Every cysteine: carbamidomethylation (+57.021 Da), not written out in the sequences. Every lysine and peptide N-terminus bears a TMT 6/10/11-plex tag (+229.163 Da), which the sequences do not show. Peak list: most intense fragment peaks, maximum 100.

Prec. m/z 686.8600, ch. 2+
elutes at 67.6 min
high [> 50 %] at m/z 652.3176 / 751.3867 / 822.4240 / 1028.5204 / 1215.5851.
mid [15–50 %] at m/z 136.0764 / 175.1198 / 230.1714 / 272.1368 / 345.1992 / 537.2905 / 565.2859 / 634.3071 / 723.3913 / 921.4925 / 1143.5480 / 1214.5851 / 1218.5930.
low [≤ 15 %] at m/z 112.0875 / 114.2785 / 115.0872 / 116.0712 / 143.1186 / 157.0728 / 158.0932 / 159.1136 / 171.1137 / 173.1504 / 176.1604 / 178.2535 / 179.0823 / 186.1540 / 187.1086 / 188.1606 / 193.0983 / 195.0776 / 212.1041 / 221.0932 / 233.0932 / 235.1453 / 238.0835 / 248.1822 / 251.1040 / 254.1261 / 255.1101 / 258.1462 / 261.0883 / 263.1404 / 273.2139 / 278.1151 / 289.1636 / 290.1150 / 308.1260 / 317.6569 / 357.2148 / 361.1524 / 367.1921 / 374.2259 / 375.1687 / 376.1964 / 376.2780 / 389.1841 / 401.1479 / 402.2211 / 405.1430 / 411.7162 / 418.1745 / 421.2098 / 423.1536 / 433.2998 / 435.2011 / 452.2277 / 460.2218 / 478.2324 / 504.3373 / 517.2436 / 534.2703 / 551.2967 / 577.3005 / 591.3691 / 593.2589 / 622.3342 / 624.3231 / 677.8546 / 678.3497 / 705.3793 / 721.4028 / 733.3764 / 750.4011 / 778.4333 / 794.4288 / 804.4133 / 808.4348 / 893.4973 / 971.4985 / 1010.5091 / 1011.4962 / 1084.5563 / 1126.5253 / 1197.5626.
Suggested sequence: DGYSVAVYNR
Chance of being right: 99%
Close rivals: -
Precursor error: +5.0 ppm; Cleavages seen: 9 of 9; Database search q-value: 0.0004; Order not fixed by the main ion series: none
Peaks accounted for: 112.0875 R-17 immonium, 136.0764 Y immonium, 143.1186 int VA-28, 158.0932 y1-17, 159.1136 int SV-28, 171.1137 int VA, 175.1198 y1, 187.1086 int SV, 193.0983 int GY-28, 221.0932 int GY, 230.1714 whole tag, 233.0932 int YS-18, 235.1453 int VY-28, 251.1040 int YS, 258.1462 int SVA, 263.1404 int VY, 272.1368 y2-17, 278.1151 int YN, 289.1636 y2, 290.1150 int GYS-18, 308.1260 int GYS, 345.1992 b1, 357.2148 int SVAV, 374.2259 a2, 402.2211 b2, 421.2098 int YSVA, 435.2011 y3-17, 452.2277 y3, 534.2703 y4-17, 537.2905 a3, 551.2967 y4, 565.2859 b3, 622.3342 y5, 624.3231 a4, 634.3071 b4-18, 652.3176 b4, 677.8546 precursor-18(2+), 678.3497 precursor-17(2+), 721.4028 y6, 723.3913 a5, 733.3764 b5-18, 751.3867 b5, 794.4288 a6, 804.4133 b6-18, 808.4348 y7, 822.4240 b6, 893.4973 a7, 921.4925 b7, 971.4985 y8, 1010.5091 y9-18, 1011.4962 y9-17, 1028.5204 y9, 1084.5563 b8

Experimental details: The sample comes from Desulfitobacterium hafniense DCB-2. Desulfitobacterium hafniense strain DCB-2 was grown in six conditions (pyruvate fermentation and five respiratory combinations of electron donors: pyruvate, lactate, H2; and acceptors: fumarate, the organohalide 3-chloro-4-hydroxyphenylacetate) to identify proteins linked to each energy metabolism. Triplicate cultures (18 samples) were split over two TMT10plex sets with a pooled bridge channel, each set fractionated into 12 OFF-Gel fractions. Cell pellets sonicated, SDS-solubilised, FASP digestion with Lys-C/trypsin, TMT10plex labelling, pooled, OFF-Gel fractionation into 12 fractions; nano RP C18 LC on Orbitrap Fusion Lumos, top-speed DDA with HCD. The sample: strain: DCB-2; material: cells; extract: OFF-Gel peptide fraction; fraction: 06. Protease for the digest: trypsin. Mass spectrometer Orbitrap Fusion Lumos, fragmentation HCD.